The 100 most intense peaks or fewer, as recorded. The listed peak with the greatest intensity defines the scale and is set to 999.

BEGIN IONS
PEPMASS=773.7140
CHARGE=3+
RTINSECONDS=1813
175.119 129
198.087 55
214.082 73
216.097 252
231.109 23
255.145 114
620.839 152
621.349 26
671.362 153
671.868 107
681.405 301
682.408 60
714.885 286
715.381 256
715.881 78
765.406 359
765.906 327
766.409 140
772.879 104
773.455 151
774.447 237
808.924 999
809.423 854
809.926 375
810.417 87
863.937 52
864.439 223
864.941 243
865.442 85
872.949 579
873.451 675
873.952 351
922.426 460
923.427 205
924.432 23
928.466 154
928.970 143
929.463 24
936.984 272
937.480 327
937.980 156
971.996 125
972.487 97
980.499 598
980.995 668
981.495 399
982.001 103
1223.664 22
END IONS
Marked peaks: y1 (175.119) | y7 (681.405) | y13++ (620.839) | y14++ (671.362) | y15++ (714.885) | y16++ (765.406) | y17++ (808.924) | y18++ (872.949) | y19++ (936.984) | y20++ (980.499) | y2-NH3 (255.145) | y13-NH3 (1223.664) | y18-H2O++ (863.937) | y18-NH3++ (864.439) | y19-NH3++ (928.466) | y20-NH3++ (971.996) | b3-H2O (214.082) | int SQ-H2O (198.087) | int SQ (216.097) | y14++ isotope (671.868) | y7 isotope (682.408) | y15++ isotope (715.381) | y15++ 2nd isotope (715.881) | y16++ isotope (765.906) | y16++ 2nd isotope (766.409) | y17++ isotope (809.423) | y17++ 2nd isotope (809.926) | y18-NH3++ isotope (864.941) | y18-NH3++ 2nd isotope (865.442) | y18++ isotope (873.451) | y18++ 2nd isotope (873.952) | y19-NH3++ isotope (928.970) | y19++ isotope (937.480) | y19++ 2nd isotope (937.980) | y20++ isotope (980.995) | y20++ 2nd isotope (981.495) | y20++ 3rd isotope (982.001)
Peptide call: GSSQSQQSTSTGSSTARPGLAAPR
How sure: fairly confident, 90%
Modified residues: none; Formula: C91H155N33O38; Calculated mass: 2318.1211 Da; Precursor error: -0.4 ppm; Explained intensity: 88%; Backbone bonds with an ion: 10 of 23; Precursor neutral mass: 2318.120 Da; Order taken from the database: G1-Q4, G12-R17, P18-P23

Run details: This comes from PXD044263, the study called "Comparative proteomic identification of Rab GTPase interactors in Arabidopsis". The sample under study is from Arabidopsis thaliana. Recorded for this sample: strain: Col-0; material: roots; treatment: naphthyl acetic acid; dose: 5 µM; time: 3 days after treatment (17 days growth); medium: 0.3x Murashige and Skoog, 1% sucrose, liquid; extract: anti-GFP co-immunoprecipitation of crosslinked microsomes. Digestion protease: trypsin. The spectra were recorded on Q Exactive.